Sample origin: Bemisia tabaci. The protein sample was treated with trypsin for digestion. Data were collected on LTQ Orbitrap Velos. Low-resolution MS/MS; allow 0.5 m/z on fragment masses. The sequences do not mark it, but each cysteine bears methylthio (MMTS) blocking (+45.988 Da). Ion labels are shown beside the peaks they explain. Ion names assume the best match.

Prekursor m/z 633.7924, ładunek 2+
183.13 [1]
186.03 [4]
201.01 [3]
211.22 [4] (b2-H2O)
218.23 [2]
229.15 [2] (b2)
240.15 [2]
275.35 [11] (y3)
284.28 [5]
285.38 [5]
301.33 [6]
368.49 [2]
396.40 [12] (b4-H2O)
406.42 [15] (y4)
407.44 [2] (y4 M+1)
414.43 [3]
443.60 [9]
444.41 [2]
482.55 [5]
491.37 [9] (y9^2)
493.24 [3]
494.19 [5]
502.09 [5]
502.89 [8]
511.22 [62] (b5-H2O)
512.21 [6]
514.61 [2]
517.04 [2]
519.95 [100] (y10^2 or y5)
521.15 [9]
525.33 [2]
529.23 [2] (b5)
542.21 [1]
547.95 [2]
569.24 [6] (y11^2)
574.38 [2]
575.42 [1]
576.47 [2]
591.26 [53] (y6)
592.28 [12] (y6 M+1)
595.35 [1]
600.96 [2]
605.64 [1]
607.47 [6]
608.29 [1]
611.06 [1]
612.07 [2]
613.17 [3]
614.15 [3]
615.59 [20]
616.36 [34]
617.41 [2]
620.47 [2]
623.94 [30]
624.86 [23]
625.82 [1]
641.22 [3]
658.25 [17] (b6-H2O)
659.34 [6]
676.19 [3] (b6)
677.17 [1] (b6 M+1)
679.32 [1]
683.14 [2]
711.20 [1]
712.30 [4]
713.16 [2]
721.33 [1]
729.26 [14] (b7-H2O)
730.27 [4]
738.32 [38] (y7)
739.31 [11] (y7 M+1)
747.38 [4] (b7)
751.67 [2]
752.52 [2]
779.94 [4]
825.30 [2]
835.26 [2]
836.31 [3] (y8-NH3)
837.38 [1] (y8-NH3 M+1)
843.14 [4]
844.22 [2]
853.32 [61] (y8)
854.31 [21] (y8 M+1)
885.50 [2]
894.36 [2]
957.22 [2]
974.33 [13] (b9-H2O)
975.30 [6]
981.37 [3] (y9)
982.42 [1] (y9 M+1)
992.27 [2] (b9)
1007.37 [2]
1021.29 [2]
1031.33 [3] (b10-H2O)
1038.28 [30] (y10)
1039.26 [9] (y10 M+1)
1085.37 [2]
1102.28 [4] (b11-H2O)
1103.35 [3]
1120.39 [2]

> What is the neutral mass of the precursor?
1265.570 Da, i.e. (m/z − 1.00728) × 2.

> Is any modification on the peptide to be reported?
Nope.

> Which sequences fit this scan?
EVGQDFANMGAK [99%]

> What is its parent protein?
Probable hydroxyacid-oxoacid transhydrogenase, mitochondrial (BEMITA_LOCUS4165, A0A9P0A3C5), residues 71 to 82 (shared; other genes: 1).

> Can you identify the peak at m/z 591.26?
m/z 591.26, ion y6, the last 6 residues (ANMGAK), charge 1+.